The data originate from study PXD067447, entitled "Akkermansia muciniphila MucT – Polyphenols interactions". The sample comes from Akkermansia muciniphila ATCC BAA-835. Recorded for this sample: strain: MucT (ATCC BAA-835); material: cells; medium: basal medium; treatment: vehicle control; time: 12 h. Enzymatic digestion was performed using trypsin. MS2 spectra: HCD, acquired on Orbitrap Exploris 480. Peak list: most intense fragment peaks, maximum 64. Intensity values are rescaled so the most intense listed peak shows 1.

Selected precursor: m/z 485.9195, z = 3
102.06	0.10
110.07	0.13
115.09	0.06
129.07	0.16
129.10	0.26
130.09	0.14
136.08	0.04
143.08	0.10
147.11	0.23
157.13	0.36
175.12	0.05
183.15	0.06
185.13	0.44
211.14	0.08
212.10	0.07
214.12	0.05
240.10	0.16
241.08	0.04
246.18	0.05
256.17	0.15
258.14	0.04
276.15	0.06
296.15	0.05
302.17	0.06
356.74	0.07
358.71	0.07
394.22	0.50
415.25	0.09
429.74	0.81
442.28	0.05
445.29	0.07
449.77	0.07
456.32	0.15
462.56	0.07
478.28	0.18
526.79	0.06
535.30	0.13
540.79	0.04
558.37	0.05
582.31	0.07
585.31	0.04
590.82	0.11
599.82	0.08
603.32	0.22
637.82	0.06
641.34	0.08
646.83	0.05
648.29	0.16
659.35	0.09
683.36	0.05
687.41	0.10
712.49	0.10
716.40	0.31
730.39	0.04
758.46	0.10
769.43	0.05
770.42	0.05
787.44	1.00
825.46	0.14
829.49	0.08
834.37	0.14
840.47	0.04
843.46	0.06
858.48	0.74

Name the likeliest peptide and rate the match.
EQENGGEGAKPLVK (prob. 0.99)

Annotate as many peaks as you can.
a1: 102.06
y1-H2O: 129.10
y1-NH3: 130.09
y1: 147.11
b2-H2O: 240.10
b2-NH3: 241.08
y2: 246.18
y7++: 356.74
y9++: 449.77
y4: 456.32
y10++: 478.28
y11-NH3++: 526.79
y11++: 535.30
y12-H2O++: 590.82
y12++: 599.82
Apparently also in the isolation window: AAAAELAARK/2 at m/z 486.29, with b2 143.08, b3 214.12, y4 445.29, y5 558.37, y6 687.41, y7 758.46, b9 825.46, y8 829.49